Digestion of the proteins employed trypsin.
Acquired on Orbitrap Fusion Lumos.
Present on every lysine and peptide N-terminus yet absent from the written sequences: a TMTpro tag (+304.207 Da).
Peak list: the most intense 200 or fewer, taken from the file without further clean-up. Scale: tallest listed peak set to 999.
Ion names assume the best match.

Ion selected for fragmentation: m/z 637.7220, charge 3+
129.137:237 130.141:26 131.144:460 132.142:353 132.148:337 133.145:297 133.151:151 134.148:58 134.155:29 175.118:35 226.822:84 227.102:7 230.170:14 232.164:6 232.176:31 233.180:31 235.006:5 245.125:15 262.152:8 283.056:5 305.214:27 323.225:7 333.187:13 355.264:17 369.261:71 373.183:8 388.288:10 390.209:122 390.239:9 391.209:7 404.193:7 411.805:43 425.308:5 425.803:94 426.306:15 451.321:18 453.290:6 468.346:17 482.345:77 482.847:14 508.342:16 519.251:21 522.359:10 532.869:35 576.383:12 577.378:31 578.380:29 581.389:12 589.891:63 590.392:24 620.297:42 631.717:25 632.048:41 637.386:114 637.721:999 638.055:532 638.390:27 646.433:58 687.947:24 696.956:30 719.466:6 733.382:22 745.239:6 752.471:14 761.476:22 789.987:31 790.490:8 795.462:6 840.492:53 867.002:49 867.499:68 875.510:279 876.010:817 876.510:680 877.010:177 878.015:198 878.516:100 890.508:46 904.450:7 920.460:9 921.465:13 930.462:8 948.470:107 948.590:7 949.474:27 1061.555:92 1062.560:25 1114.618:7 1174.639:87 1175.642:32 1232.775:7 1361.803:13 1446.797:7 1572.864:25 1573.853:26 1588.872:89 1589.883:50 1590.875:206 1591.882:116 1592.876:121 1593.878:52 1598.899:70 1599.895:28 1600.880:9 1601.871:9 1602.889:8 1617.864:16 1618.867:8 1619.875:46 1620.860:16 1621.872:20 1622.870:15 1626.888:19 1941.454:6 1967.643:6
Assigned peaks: [(129.137, "tag reporter"), (130.141, "tag reporter"), (131.144, "tag reporter"), (132.142, "tag reporter"), (132.148, "tag reporter"), (133.145, "tag reporter"), (133.151, "tag reporter"), (134.148, "tag reporter"), (134.155, "tag reporter"), (175.118, "y1+"), (245.125, "y2-NH3+"), (262.152, "y2+"), (305.214, "tag ion"), (333.187, "y3+"), (369.261, "b1++"), (373.183, "y4-NH3+"), (390.209, "y4+"), (391.209, "y4+ 13C"), (425.803, "b2++"), (426.306, "b2++ 13C"), (482.345, "b3++"), (482.847, "b3++ 13C"), (519.251, "y5+"), (532.869, "b4++"), (589.891, "b5++"), (590.392, "b5++ 13C"), (620.297, "y6+"), (631.717, "p-H2O+++"), (632.048, "p-NH3+++"), (637.721, "p+++"), (638.055, "p+++ 13C"), (638.390, "p+++ 13C2"), (646.433, "b6++"), (687.947, "b7-H2O++"), (696.956, "b7++"), (733.382, "y7+"), (752.471, "b8-H2O++"), (761.476, "b8++"), (789.987, "b9++"), (790.490, "b9++ 13C"), (930.462, "y9-H2O+"), (948.470, "y9+"), (949.474, "y9+ 13C"), (1061.555, "y10+"), (1062.560, "y10+ 13C"), (1174.639, "y11+"), (1175.642, "y11+ 13C")]
Interpretation: KIITNLTEGASR [near certain]
Matched intensity: 54%
Bonds covered: 11 of 11
Neutral mass: 1910.144 Da
Stretches of unproven order: none